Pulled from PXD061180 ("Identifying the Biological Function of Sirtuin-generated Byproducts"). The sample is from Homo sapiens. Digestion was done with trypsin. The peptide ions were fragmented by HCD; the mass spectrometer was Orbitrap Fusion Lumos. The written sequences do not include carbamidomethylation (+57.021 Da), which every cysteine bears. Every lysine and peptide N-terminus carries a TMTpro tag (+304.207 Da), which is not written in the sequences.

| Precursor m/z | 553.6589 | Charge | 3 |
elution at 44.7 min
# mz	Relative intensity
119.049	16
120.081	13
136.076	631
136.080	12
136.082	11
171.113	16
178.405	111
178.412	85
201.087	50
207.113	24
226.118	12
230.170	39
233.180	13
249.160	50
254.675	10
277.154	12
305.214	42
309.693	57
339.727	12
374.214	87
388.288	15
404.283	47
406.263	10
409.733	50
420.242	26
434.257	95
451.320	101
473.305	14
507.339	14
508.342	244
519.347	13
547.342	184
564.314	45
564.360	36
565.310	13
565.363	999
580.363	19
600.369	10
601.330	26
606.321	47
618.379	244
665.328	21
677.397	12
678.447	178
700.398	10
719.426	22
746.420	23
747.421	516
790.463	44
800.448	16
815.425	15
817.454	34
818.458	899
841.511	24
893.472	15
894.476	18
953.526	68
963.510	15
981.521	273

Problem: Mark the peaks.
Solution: 451.320: y1 | 508.342: y2 | 254.675: y2²⁺ | 565.363: y3 | 678.447: y4 | 339.727: y4²⁺ | 841.511: y5 | 434.257: b1 | 547.342: b2 | 618.379: b3 | 747.421: b4 | 818.458: b5 | 981.521: b6 | 600.369: b3-H2O | 800.448: b5-H2O | 963.510: b6-H2O | 406.263: a1 | 519.347: a2 | 719.426: a4 | 790.463: a5 | 953.526: a6 | 171.113: internal-LG | 201.087: internal-AE | 249.160: internal-YL-CO | 277.154: internal-YL | 136.076: Y immonium | 305.214: tag ion

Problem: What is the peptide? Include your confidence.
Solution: EIAEAYLGGK
How sure: 99%